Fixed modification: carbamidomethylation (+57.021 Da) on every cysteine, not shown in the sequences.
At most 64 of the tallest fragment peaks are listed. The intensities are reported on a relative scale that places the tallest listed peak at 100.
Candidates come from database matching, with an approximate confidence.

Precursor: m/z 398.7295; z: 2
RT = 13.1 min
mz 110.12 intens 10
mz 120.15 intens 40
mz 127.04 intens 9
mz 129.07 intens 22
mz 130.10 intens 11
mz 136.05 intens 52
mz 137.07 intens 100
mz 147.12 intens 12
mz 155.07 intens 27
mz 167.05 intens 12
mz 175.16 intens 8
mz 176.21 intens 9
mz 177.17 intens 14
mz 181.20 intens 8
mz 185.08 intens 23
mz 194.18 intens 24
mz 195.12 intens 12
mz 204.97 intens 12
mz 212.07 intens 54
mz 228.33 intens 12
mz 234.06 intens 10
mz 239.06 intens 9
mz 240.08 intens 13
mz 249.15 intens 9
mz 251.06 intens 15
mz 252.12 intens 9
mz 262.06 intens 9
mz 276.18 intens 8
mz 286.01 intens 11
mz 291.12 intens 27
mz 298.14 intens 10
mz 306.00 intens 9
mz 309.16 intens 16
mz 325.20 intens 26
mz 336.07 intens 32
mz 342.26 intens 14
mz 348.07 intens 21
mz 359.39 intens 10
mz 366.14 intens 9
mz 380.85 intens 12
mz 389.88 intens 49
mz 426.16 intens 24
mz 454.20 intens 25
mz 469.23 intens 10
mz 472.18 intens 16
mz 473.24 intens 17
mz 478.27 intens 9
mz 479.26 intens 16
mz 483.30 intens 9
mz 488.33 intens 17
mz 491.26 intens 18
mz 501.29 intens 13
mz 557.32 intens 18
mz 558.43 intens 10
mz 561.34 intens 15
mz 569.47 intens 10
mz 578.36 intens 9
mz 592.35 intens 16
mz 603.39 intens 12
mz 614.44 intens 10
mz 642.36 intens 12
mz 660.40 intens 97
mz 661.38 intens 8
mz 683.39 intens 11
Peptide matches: {"K(+8.01)GDYLGK(+8.01)": "confident"}
Mods: a heavy SILAC label on K1 and a heavy SILAC label on K7; Formula: C23[13C]12H57N5[15N]4O11; Precursor mass error: -2.1 ppm; Share of listed intensity explained: 48%; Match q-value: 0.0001; Protein: CTP synthase 1 (CTPS1, P17812); Protein positions: 103-109; Organism: Homo sapiens; Observed mass: 795.444 Da
Assignments: 155.07 is y1; 212.07 is y2; 325.20 is y3; 488.33 is y4; 603.39 is y5; 660.40 is y6; 194.18 is b2; 309.16 is b3; 472.18 is b4; 642.36 is b6; 137.07 is y1-H2O; 177.17 is b2-NH3; 291.12 is b3-H2O; 454.20 is b4-H2O; 389.88 is p-H2O++; 136.05 is imm. Y; 661.38 is y6 13C

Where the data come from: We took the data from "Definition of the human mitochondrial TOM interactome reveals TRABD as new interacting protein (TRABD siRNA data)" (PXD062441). Derived from Homo sapiens. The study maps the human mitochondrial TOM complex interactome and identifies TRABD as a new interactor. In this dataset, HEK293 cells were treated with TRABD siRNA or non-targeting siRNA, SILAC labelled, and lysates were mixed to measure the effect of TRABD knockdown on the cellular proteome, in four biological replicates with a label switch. Experimental condition: strain: HEK293 Flp-In T-REx; material: whole cell lysate; medium: SILAC DMEM high glucose with 10% dialyzed FBS; time: 72 h after siRNA transfection; silac mix: TRABD siRNA versus non-targeting siRNA. Digestion protease: trypsin. Fragmentation: HCD; instrument: Orbitrap Ascend. Low-resolution MS/MS; allow 0.5 m/z on fragment masses.